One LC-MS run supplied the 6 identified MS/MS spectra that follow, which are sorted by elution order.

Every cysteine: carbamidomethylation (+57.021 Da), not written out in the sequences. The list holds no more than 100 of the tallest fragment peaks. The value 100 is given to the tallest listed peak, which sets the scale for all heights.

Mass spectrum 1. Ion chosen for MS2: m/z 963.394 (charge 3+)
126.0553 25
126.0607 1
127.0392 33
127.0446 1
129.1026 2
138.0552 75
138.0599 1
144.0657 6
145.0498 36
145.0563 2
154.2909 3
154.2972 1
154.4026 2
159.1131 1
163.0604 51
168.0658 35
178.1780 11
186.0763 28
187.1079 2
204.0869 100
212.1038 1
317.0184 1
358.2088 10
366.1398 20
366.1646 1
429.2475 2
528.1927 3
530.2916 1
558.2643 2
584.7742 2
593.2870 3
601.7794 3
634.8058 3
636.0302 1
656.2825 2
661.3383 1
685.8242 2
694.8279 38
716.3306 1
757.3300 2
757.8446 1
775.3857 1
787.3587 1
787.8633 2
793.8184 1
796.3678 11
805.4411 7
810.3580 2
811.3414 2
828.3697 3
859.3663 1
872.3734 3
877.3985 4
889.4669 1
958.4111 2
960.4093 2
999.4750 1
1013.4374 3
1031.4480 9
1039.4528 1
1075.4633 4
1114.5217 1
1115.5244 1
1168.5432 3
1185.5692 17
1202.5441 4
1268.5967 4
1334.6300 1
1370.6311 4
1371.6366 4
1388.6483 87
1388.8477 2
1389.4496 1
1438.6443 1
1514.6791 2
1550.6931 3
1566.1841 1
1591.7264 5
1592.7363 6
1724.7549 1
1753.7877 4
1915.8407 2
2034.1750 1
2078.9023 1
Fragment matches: 358.2088 [y3]; 429.2475 [y4]; 530.2916 [y5]; 661.3383 [y6]; 775.3857 [y7]; 999.4750 [y9]; 187.1079 [b2]; 656.2825 [b6]; 757.3300 [b7]; 828.3697 [b8]; 1039.4528 [b10]; 129.1026 [y1-H2O]; 810.3580 [b8-H2O]; 811.3414 [b8-NH3]; 159.1131 [a2]; 138.0552 [oxonium HexNAc fragment]; 144.0657 [oxonium HexNAc fragment]; 168.0658 [oxonium HexNAc-2H2O]; 186.0763 [oxonium HexNAc-H2O]; 204.0869 [oxonium HexNAc]; 366.1398 [oxonium HexHexNAc]; 528.1927 [oxonium Hex2HexNAc]; 593.2870 [Y0++]; 694.8279 [Y1++]; 796.3678 [Y2++]; 877.3985 [Y3++]; 958.4111 [Y4++]; 1185.5692 [Y0]; 1388.6483 [Y1]; 1591.7264 [Y2]; 1753.7877 [Y3]; 1915.8407 [Y4]; 212.1038 [internal-PN]; 1592.7363 [Y2 M+1]
ID: SVSHN[Glycan:HexNAc2Hex8]MTAPNK
Probability: 90%
Mods: an N-glycan of composition HexNAc2Hex8 on N5; Monoisotopic mass: 2887.1421 Da; Explained intensity: 65%

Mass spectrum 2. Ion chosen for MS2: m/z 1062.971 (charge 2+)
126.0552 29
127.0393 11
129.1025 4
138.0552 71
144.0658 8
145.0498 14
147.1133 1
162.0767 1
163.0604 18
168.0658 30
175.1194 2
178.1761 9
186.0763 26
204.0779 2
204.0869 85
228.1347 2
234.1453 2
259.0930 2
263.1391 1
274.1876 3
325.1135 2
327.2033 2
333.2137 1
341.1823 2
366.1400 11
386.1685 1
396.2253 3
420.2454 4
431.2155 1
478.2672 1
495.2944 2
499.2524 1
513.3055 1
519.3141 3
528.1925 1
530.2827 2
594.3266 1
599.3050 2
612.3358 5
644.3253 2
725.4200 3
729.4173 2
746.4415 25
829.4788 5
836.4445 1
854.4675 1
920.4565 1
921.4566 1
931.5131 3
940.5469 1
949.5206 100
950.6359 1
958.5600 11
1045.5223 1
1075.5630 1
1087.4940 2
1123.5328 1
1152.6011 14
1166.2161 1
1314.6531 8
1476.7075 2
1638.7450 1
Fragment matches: 147.1133 [y1]; 234.1453 [y2]; 333.2137 [y3]; 420.2454 [y4]; 519.3141 [y5]; 228.1347 [b2]; 327.2033 [b3]; 513.3055 [b5]; 129.1025 [y1-H2O]; 396.2253 [b4-H2O]; 495.2944 [b5-H2O]; 138.0552 [oxonium HexNAc fragment]; 144.0658 [oxonium HexNAc fragment]; 168.0658 [oxonium HexNAc-2H2O]; 186.0763 [oxonium HexNAc-H2O]; 204.0869 [oxonium HexNAc]; 366.1400 [oxonium HexHexNAc]; 528.1925 [oxonium Hex2HexNAc]; 746.4415 [Y0]; 949.5206 [Y1]; 1152.6011 [Y2]; 1314.6531 [Y3]; 1476.7075 [Y4]
ID: INVSVSK with an N-glycan of about 1378 Da, composition not settled
Probability: 90%

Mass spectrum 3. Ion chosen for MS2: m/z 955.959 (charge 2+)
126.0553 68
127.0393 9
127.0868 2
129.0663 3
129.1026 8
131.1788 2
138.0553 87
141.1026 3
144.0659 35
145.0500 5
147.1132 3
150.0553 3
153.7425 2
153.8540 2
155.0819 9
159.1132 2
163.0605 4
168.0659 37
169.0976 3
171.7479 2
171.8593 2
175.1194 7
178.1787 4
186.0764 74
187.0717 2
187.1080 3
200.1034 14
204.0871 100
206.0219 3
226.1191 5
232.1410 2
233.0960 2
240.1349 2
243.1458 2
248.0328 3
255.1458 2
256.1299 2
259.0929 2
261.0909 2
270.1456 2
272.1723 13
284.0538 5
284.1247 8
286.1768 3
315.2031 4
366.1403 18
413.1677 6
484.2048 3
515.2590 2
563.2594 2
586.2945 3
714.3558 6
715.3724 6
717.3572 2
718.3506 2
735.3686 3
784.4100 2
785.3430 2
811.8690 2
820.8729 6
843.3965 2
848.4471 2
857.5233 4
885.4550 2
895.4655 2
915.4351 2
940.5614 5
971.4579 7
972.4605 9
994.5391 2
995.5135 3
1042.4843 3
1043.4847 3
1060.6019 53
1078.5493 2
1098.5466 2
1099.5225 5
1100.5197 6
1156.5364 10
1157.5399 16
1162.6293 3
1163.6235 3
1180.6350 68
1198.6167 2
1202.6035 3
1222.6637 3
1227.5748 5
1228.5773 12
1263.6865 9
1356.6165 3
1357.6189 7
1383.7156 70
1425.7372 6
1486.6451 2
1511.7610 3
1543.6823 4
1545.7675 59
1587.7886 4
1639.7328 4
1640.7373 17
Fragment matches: 175.1194 [y1]; 232.1410 [y2]; 895.4655 [y8]; 994.5391 [y9]; 187.1080 [b2]; 286.1768 [b3]; 735.3686 [b7]; 848.4471 [b8]; 715.3724 [y7-NH3]; 169.0976 [b2-H2O]; 717.3572 [b7-H2O]; 159.1132 [a2]; 138.0553 [oxonium HexNAc fragment]; 144.0659 [oxonium HexNAc fragment]; 168.0659 [oxonium HexNAc-2H2O]; 186.0764 [oxonium HexNAc-H2O]; 204.0871 [oxonium HexNAc]; 366.1403 [oxonium HexHexNAc]; 1180.6350 [Y0]; 1383.7156 [Y1]; 200.1034 [internal-QA]
ID: SVVYSQAITGR and O-linked sugar of composition HexNAc2Hex2 (+730.264 Da), position not fixed by the fragments
Probability: 90%

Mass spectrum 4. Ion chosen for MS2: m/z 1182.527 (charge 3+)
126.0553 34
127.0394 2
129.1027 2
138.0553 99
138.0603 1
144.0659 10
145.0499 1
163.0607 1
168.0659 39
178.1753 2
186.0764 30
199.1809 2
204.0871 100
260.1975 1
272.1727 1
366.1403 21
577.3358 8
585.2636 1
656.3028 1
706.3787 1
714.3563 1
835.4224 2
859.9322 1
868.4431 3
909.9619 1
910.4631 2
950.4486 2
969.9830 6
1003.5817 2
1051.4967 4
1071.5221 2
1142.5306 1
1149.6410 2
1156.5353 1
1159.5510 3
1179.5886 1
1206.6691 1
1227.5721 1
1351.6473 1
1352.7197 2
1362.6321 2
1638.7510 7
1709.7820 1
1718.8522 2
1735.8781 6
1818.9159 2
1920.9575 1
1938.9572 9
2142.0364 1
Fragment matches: 260.1975 [y2]; 577.3358 [y5]; 706.3787 [y6]; 835.4224 [y7]; 950.4486 [y8]; 1051.4967 [y9]; 1179.5886 [y10]; 1159.5510 [b10]; 129.1027 [y1-H2O]; 1142.5306 [b10-NH3]; 199.1809 [a2]; 138.0553 [oxonium HexNAc fragment]; 144.0659 [oxonium HexNAc fragment]; 168.0659 [oxonium HexNAc-2H2O]; 186.0764 [oxonium HexNAc-H2O]; 204.0871 [oxonium HexNAc]; 366.1403 [oxonium HexHexNAc]; 868.4431 [Y0++]; 969.9830 [Y1++]; 1071.5221 [Y2++]; 1735.8781 [Y0]; 1938.9572 [Y1]; 2142.0364 [Y2]
ID: IISENKTDEEPGYIK plus an N-glycan near 1810 Da; its composition is open
Probability: 90%

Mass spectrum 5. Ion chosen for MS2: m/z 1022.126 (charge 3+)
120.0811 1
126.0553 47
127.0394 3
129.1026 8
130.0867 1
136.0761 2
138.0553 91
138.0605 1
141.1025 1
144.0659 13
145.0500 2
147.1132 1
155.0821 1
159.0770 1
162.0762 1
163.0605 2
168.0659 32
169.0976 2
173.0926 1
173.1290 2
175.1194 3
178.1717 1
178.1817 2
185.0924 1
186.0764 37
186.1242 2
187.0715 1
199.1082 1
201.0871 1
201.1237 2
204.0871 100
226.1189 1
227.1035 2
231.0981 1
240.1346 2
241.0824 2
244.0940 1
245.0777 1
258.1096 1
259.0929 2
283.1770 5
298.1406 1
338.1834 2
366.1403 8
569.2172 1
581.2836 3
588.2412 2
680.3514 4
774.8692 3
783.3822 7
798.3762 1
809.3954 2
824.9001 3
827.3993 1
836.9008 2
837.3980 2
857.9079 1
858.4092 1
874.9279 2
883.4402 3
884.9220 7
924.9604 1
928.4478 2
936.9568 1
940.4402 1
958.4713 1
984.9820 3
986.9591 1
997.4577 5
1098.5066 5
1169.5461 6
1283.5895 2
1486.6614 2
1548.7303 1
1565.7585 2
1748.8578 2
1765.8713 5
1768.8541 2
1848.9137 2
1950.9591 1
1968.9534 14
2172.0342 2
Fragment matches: 175.1194 [y1]; 338.1834 [y2]; 581.2836 [y4]; 680.3514 [y5]; 809.3954 [y6]; 940.4402 [y7]; 997.4577 [y8]; 1098.5066 [y9]; 1169.5461 [y10]; 1283.5895 [y11]; 1565.7585 [y14]; 783.3822 [y14++]; 201.1237 [b2]; 1548.7303 [y14-NH3]; 774.8692 [y14-NH3++]; 173.1290 [a2]; 138.0553 [oxonium HexNAc fragment]; 144.0659 [oxonium HexNAc fragment]; 168.0659 [oxonium HexNAc-2H2O]; 186.0764 [oxonium HexNAc-H2O]; 204.0871 [oxonium HexNAc]; 366.1403 [oxonium HexHexNAc]; 883.4402 [Y0++]; 984.9820 [Y1++]; 1765.8713 [Y0]; 1968.9534 [Y1]; 2172.0342 [Y2]; 155.0821 [internal-PG]; 159.0770 [internal-TG]; 173.0926 [internal-AT]; 185.0924 [internal-SP]; 186.1242 [internal-GK]; 283.1770 [internal-PGK]; 136.0761 [imm(Y)]
ID: ISPGKN[Glycan:HexNAc4Hex3]ATGMEVGWYR
Probability: 90%
Mods: an N-glycan of composition HexNAc4Hex3 on N6; Monoisotopic mass: 3063.3377 Da; Explained intensity: 74%

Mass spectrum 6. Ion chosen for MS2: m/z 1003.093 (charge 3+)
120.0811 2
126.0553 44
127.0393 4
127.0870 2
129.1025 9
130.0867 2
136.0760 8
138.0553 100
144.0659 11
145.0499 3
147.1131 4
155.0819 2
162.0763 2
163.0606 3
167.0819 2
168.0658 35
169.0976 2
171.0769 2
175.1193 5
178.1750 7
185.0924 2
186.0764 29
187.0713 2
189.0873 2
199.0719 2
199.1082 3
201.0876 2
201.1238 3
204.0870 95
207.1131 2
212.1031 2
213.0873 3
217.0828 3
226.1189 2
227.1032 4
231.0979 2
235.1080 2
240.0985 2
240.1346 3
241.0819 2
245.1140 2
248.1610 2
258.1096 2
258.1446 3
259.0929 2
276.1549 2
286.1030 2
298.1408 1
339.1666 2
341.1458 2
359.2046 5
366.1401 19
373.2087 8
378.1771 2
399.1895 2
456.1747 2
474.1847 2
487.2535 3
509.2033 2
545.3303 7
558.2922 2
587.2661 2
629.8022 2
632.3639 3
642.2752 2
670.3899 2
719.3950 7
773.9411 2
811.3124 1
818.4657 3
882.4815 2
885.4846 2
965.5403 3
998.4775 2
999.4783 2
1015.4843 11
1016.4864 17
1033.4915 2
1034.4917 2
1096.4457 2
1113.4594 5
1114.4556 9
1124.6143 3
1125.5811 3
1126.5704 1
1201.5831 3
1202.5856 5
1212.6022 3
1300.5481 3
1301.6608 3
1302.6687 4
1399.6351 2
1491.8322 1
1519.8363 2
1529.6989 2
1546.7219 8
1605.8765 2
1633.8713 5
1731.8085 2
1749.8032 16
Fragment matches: 147.1131 [y1]; 248.1610 [y2]; 545.3303 [y5]; 632.3639 [y6]; 719.3950 [y7]; 818.4657 [y8]; 965.5403 [y9]; 1125.5811 [y10]; 1212.6022 [y11]; 129.1025 [y1-H2O]; 130.0867 [y1-NH3]; 811.3124 [b7-NH3]; 138.0553 [oxonium HexNAc fragment]; 144.0659 [oxonium HexNAc fragment]; 168.0658 [oxonium HexNAc-2H2O]; 186.0764 [oxonium HexNAc-H2O]; 204.0870 [oxonium HexNAc]; 366.1401 [oxonium HexHexNAc]; 1546.7219 [Y0]; 1749.8032 [Y1]; 167.0819 [internal-SP-H2O]; 185.0924 [internal-SP]; 201.1238 [internal-SI]; 120.0811 [imm(F)]; 136.0760 [imm(Y)]
ID: GN[Glycan:HexNAc4Hex4]YSCFVSSPSITK
Probability: 90%
Mods: an N-glycan of composition HexNAc4Hex4 on N2; Monoisotopic mass: 3006.2421 Da; Explained intensity: 60%

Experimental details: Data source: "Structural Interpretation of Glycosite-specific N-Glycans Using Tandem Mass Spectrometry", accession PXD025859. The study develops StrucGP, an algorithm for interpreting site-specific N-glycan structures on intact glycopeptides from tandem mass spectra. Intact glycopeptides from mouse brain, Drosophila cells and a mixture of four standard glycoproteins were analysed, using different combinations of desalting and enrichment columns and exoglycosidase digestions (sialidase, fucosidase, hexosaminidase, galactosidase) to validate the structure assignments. The sample: organism: Mus musculus; material: brain; treatment: sialidase. The digesting enzyme was trypsin. Instrument used: Orbitrap Fusion Lumos. Fragmentation used: HCD.